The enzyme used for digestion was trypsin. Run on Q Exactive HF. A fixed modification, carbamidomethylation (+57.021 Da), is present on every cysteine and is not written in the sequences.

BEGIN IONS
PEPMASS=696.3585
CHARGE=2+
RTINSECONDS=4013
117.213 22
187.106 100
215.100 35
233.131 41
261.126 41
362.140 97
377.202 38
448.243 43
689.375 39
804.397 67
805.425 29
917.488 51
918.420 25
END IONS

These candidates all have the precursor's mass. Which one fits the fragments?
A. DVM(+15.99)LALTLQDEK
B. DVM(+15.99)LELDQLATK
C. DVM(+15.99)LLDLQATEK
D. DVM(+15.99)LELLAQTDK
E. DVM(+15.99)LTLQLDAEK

DVM(+15.99)LLDLQATEK, labeled C. Matching the b and y ions to the spectrum gives 3 for A, 3 for B, 7 for C, 3 for D and 3 for E.

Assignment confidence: 99%
Interpreted peaks: a2 187.11 | b2 215.10 | internal-M(+15.99)L-CO 233.13 | internal-M(+15.99)L 261.13 | b3 362.14 | y3 377.20 | y4 448.24 | y6 689.38 | y7 804.40 | y8 917.49